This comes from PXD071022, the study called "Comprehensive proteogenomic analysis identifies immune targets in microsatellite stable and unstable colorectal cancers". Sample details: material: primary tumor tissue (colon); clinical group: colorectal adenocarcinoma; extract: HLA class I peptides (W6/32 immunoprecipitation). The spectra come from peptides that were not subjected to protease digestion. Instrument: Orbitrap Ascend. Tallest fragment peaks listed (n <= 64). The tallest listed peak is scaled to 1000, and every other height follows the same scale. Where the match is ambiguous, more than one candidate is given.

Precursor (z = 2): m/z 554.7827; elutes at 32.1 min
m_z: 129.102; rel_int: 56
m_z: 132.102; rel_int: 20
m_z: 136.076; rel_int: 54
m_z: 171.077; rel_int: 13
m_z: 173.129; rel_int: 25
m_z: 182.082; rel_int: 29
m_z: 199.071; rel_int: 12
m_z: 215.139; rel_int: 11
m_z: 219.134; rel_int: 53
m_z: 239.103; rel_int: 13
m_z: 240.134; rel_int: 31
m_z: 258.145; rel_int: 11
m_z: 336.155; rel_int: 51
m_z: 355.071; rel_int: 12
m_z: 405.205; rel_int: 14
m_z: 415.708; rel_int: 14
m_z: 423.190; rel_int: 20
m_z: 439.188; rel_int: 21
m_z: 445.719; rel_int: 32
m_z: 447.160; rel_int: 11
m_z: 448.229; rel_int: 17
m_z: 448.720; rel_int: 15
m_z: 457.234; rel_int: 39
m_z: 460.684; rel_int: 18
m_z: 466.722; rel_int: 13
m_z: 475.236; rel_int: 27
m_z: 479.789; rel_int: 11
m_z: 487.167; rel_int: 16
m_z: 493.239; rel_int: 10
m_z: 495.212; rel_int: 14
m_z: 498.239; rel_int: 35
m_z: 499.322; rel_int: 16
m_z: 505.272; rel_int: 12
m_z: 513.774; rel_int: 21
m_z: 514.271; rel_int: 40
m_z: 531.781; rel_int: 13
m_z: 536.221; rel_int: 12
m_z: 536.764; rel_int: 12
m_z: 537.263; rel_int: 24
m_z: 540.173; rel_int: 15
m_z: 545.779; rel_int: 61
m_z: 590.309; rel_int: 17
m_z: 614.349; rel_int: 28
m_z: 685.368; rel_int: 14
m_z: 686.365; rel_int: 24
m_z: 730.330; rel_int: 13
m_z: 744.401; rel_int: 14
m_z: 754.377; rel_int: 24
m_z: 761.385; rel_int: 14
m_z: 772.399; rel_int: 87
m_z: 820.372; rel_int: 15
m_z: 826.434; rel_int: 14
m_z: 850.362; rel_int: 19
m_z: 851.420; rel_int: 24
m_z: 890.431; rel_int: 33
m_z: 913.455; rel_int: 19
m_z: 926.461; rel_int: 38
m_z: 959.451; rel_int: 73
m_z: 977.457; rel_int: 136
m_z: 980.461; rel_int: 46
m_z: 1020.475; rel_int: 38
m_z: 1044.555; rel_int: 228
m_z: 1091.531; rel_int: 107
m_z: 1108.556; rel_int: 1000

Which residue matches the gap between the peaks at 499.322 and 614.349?
The distance between the peaks is 115.027, which fits the residue mass of aspartate (D), 115.027.

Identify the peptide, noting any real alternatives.
KEKIDM[+15.9949]ESL
Match confidence: high

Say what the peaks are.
{"132.102": "y1", "219.134": "y2", "240.134": "b2-H2O", "258.145": "b2", "445.719": "b7 2+", "495.212": "y4", "499.322": "b4", "545.779": "p-H2O 2+", "614.349": "b5", "761.385": "b6", "826.434": "b7-CH4SO", "851.420": "y7", "890.431": "b7", "959.451": "b8-H2O", "977.457": "b8", "980.461": "y8", "1108.556": "p"}

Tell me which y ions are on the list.
y1, y2, y4, y7 and y8.

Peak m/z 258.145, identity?
The ion at m/z 258.145 is b2, corresponding to the first 2 residues (KE), charge 1+.

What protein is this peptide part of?
SEC23-interacting protein (SEC23IP, Q9Y6Y8), residues 667 to 675.

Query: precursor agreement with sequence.
Theory gives m/z 554.7814; the error is then +2.4 ppm.